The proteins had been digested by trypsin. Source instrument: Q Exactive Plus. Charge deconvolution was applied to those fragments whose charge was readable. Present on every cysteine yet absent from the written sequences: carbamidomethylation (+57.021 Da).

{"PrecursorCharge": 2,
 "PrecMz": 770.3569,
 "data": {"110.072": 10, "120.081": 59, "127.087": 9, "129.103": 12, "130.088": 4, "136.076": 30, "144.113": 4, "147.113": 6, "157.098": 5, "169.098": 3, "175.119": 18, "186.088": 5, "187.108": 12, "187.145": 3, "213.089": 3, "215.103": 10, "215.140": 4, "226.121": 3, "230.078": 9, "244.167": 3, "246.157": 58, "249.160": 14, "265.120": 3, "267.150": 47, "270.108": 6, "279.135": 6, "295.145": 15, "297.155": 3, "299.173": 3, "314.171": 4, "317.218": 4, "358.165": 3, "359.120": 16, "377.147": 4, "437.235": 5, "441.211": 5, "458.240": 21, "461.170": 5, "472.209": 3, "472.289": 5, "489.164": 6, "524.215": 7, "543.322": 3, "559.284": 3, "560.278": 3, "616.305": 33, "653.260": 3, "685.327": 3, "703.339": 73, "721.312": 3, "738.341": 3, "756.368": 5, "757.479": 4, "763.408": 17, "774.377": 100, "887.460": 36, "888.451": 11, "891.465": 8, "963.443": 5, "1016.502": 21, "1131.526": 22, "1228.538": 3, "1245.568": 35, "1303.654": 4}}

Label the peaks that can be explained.
175.119 → y1 +R
246.157 → y2 +A
458.240 → y4 +PD
559.284 → y5 +T
616.305 → y6 +G
703.339 → y7 +S
774.377 → y8 +A
887.460 → y9 +L
1016.502 → y10 +E
1131.526 → y11 +D
1245.568 → y12 +N
295.145 → b2 +FF
524.215 → b4 +ND
653.260 → b5 +E
441.211 → y4-17
685.327 → y7-18
756.368 → y8-18
1228.538 → y12-17
267.150 → a2
213.089 → internal PD
230.078 → internal ND
314.171 → internal ELA
359.120 → internal NDE
377.147 → internal FND
472.209 → internal NDEL
120.081 → imm(F)

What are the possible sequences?
FFNDELASGTPDAR
ID confidence: very high
Next best: nothing close

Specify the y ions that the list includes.
y1, y2, y4, y5, y6, y7, y8, y9, y10, y11 and y12.

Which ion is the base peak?
The annotation at m/z 774.377 is y8, which stands for the last 8 residues (ASGTPDAR), charge 1+.

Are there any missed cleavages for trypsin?
None present.

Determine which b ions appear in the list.
b2, b4 and b5.